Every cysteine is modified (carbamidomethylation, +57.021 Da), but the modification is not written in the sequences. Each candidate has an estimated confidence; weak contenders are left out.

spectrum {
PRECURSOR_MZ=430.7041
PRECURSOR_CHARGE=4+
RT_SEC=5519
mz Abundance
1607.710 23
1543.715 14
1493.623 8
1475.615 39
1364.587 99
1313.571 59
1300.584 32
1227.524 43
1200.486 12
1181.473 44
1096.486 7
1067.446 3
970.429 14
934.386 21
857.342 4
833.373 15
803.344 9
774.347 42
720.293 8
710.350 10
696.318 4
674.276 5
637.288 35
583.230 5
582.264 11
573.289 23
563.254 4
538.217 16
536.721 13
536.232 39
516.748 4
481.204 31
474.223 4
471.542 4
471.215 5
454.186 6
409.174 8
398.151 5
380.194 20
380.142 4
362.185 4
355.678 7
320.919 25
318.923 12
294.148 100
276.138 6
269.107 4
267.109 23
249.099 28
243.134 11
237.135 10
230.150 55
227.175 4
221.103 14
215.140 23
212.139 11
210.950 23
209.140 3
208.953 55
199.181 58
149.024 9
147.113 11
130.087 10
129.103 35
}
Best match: IIEHMNAHHVEDM(ox)K (0.99)
Modified residues: oxidation on M13; Monoisotopic mass: 1718.7869 Da; Mass error: +0.3 ppm; Intensity explained: 63%; Cleavages seen: 10 of 13; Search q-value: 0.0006; From protein: Heme oxygenase HugZ (hugZ, O25087); Residues: 5-18; Observed mass: 1718.787 Da; Stretches of unproven order: N6-H8
Annotation:
147.11: y1
294.15: y2
409.17: y3
538.22: y4
637.29: y5
774.35: y6
1096.49: y9
1227.52: y10
1364.59: y11
1493.62: y12
227.18: b2
129.10: y1-H2O
130.09: y1-NH3
230.15: y2-CH4SO
276.14: y2-H2O
474.22: y4-CH4SO
573.29: y5-CH4SO
710.35: y6-CH4SO
1300.58: y11-CH4SO
674.28: y11-NH3++
1475.62: y12-H2O
199.18: a2
209.14: internal HV-CO
215.14: internal IE-CO
237.14: internal HV
243.13: internal IE
249.10: internal EH-H2O
267.11: internal EH
269.11: internal HM
362.19: internal IEH-H2O
380.19: internal IEH
398.15: internal EHM
454.19: internal HMNA
481.20: internal HVED

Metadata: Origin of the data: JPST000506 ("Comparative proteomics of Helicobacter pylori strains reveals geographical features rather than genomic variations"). Recorded for this sample: organism: Helicobacter pylori. Enzyme used for proteolysis: trypsin.